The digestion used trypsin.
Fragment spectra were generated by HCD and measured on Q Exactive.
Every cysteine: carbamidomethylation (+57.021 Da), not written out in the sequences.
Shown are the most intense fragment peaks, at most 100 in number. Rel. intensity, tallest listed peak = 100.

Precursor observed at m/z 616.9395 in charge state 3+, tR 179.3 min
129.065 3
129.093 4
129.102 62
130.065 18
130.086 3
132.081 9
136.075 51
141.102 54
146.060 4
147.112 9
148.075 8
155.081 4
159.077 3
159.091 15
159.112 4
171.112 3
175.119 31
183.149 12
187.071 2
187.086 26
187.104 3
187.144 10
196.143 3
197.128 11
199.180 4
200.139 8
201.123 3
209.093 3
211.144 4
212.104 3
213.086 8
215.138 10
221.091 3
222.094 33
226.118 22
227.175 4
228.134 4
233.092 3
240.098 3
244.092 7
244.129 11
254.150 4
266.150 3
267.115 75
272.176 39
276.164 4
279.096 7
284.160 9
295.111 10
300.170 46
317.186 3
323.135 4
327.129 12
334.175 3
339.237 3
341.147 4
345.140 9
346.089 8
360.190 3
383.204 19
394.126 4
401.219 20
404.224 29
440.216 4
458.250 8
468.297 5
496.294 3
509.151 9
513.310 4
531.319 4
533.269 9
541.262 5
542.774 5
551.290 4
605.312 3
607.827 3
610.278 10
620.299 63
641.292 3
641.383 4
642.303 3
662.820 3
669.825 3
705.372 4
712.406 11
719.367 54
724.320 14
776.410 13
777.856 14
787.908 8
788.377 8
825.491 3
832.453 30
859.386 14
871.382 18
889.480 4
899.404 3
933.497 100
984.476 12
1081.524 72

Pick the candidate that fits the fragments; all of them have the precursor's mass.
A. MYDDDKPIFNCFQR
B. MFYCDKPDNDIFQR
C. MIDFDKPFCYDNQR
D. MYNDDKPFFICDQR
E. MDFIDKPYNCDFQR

A

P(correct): 0.99
What each peak is:
  136.075 imm Y
  175.119 y1
  267.115 a2
  295.111 b2
  339.237 internal KPI
  346.089 internal DDD
  394.126 internal YDD
  509.151 internal YDDD
  541.262 y8²⁺
  605.312 y9²⁺
  610.278 y4
  662.820 y10²⁺
  724.320 y5
  777.856 y12²⁺
  859.386 y13²⁺
  871.382 y6
  984.476 y7
  1081.524 y8
Likely interfering peptide: LWTLVSEQTR (2+), giving y2 276.164, b2 300.170, b3 401.219, y3 404.224, y4 533.269, y5 620.299, y6 719.367, y7 832.453, y8 933.497